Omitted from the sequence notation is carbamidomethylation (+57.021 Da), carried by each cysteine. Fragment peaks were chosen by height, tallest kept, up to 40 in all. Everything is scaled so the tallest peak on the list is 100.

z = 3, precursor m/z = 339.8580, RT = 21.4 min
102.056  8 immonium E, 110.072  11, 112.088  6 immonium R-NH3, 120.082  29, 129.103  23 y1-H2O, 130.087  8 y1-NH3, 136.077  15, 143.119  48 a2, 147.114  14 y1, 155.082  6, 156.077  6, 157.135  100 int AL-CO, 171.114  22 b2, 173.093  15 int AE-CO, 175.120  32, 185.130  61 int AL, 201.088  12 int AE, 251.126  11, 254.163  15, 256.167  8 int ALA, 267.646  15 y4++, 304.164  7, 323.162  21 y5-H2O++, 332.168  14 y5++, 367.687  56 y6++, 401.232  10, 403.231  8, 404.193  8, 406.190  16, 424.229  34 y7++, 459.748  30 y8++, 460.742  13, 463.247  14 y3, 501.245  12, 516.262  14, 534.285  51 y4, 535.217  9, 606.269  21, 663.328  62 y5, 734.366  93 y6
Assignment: VALAEACRK 99%
Modified residues: only the fixed ones
Monoisotopic mass: 1016.5437 Da
Intensity explained: 75%
Measured neutral mass: 1016.552 Da
Order not fixed by the main ion series: C7-R8

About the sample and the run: Source organism: Homo sapiens. The sample: method: Q Exactive, LC-MS/MS. Digestion of the proteins employed trypsin. The method of fragmentation was HCD.